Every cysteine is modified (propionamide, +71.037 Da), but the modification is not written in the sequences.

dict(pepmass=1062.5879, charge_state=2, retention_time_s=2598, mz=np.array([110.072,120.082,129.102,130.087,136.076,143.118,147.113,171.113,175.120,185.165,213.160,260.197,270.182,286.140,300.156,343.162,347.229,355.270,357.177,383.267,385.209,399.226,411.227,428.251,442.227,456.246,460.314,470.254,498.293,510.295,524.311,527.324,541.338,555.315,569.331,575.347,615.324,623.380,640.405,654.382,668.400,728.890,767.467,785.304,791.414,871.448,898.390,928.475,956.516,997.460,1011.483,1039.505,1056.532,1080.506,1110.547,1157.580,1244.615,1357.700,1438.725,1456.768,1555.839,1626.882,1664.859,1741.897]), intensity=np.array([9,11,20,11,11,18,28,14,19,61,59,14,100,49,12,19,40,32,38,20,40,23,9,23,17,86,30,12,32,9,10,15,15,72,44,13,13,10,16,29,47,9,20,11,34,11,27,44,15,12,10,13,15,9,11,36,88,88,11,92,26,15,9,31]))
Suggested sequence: IVGIDAVVLSTQHSEDISLK
Certainty: almost certain
Could also be: n/a
Modifications: none | Elemental formula: C93H158N24O32 | Explained intensity: 75%
Fragment assignments: 110.072 -> imm(H) | 129.102 -> y1-H2O | 130.087 -> y1-NH3 | 143.118 -> GI-CO internal | 147.113 -> y1 | 171.113 -> GI internal | 185.165 -> a2 | 213.160 -> b2 | 260.197 -> y2 | 270.182 -> b3 | 286.140 -> GID internal | 300.156 -> IDA internal | 347.229 -> y3 | 355.270 -> a4 | 357.177 -> GIDA internal | 383.267 -> b4 | 385.209 -> VGID internal | 399.226 -> IDAV internal | 460.314 -> y4 | 498.293 -> b5 | 541.338 -> a6 | 569.331 -> b6 | 575.347 -> y5 | 640.405 -> a7 | 668.400 -> b7 | 728.890 -> y13++ | 767.467 -> b8 | 791.414 -> y7 | 871.448 -> y16++ | 928.475 -> y8 | 956.516 -> y18++ | 1039.505 -> y9-NH3 | 1056.532 -> y9 | 1157.580 -> y10 | 1244.615 -> y11 | 1357.700 -> y12 | 1456.768 -> y13 | 1555.839 -> y14 | 1626.882 -> y15 | 1664.859 -> b16 | 1741.897 -> y16

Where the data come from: Enzyme: trypsin. The spectra were recorded on Q Exactive.